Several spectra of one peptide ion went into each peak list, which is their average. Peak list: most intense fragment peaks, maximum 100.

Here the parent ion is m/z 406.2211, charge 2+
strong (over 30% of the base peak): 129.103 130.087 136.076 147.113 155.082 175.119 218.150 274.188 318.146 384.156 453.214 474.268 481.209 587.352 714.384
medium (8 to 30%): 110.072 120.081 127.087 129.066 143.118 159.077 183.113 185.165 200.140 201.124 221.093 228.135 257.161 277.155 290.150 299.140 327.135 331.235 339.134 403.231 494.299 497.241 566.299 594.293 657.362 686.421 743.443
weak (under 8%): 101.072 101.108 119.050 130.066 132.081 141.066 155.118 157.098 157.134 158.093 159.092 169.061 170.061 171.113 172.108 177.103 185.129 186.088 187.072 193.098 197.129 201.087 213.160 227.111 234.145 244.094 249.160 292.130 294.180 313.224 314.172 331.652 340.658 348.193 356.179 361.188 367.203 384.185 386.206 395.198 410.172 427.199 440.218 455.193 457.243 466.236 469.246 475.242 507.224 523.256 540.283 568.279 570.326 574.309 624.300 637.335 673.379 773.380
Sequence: PGYYLAK
Estimated confidence: 99%
Not ruled out: n/a
Modified residues: none
Chemical formula: C40H58N8O10
Calculated mass: 810.4276 Da
Explained intensity: 54%
From protein: Maltodextrin phosphorylase (malP, P00490)
Organism: Escherichia coli
Residues whose order the peaks leave open: none
Fragment assignments: y1 (147.113) | y2 (218.150) | y3 (331.235) | y4 (494.299) | y5 (657.362) | y6 (714.384) | b2 (155.082) | b3 (318.146) | b4 (481.209) | b5 (594.293) | y1-H2O (129.103) | y1-NH3 (130.087) | y2-H2O (200.140) | y2-NH3 (201.124) | y3-H2O (313.224) | a2 (127.087) | a3 (290.150) | a4 (453.214) | a5 (566.299) | YLA internal (348.193) | GYY internal (384.156) | YYL internal (440.218) | GYYL internal (497.241) | imm K (101.108) | imm Y (136.076)

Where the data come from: The analysed material came from Escherichia coli. Method used for fragmentation: HCD.